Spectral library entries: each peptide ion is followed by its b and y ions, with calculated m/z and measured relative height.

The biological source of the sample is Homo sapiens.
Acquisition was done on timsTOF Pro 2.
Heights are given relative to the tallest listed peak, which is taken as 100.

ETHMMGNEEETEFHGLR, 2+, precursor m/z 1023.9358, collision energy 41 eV
368.156,100.0 <b3>
482.283,20.4 <y4>
499.197,65.3 <b4>
629.352,46.9 <y5>
630.237,53.1 <b5>
801.302,51.0 <b7>
988.485,20.4 <y8>
1117.527,44.9 <y9>
1246.570,51.0 <y10>
1417.634,44.9 <y12>
1418.520,81.6 <b12>
1548.675,22.4 <y13>

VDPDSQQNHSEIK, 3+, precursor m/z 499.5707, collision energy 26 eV
215.103,90.1 <b2>
260.197,39.4 <y2>
476.271,36.6 <y4>
492.249,100.0 <y8(2+)>
535.765,80.3 <y9(2+)>
593.278,64.8 <y10(2+)>
641.805,60.5 <y11(2+)>
699.318,84.5 <y12(2+)>

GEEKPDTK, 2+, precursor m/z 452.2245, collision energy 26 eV
248.160,43.6 <y2>
363.187,25.5 <y3>
444.209,52.1 <b4>
460.240,100.0 <y4>
541.262,22.3 <b5>
588.335,12.8 <y5>
656.289,79.8 <b6>
717.378,50.0 <y6>
757.336,10.6 <b7>

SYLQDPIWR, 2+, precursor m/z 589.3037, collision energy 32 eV
251.103,20.6 <b2>
361.198,8.1 <y2>
364.187,20.0 <b3>
474.282,6.9 <y3>
492.245,5.8 <b4>
571.335,100.0 <y4>
607.272,6.9 <b5>
686.362,75.0 <y5>
814.421,32.2 <y6>
817.409,3.3 <b7>
927.505,38.1 <y7>

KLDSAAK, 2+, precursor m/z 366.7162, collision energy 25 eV
218.150,12.3 <y2>
289.187,27.3 <y3>
357.213,26.7 <b3>
376.219,40.6 <y4>
444.245,23.5 <b4>
491.246,48.1 <y5>
515.282,21.9 <b5>
586.320,25.1 <b6>
604.330,100.0 <y6>

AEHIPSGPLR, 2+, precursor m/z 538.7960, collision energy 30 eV
288.203,2.0 <y2>
338.146,35.5 <b3>
385.256,2.3 <y3>
442.277,4.2 <y4>
451.230,15.4 <b4>
529.309,7.3 <y5>
548.283,3.0 <b5>
626.362,100.0 <y6>
635.315,2.6 <b6>
692.336,4.5 <b7>
739.446,16.3 <y7>
876.505,1.7 <y8>
1005.548,0.8 <y9>

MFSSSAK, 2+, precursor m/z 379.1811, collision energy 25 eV
218.150,40.3 <y2>
279.116,21.7 <b2>
305.182,27.9 <y3>
392.214,56.6 <y4>
479.246,73.6 <y5>
626.314,100.0 <y6>

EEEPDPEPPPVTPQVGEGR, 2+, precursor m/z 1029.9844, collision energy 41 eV
418.204,50.0 <y4>
485.188,22.2 <b4>
517.273,85.2 <y5>
600.215,83.3 <b5>
697.268,100.0 <b6>
742.384,70.4 <y7>
826.310,96.3 <b7>
843.432,38.9 <y8>
923.363,44.4 <b8>
942.500,18.5 <y9>
1039.553,66.7 <y10>
1216.537,92.6 <b11>
1233.659,57.4 <y12>
1317.584,18.5 <b12>

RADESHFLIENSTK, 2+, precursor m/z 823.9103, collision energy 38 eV
248.160,53.3 <y2>
449.235,100.0 <y4>
472.215,28.9 <b4>
578.278,95.6 <y5>
691.362,22.2 <y6>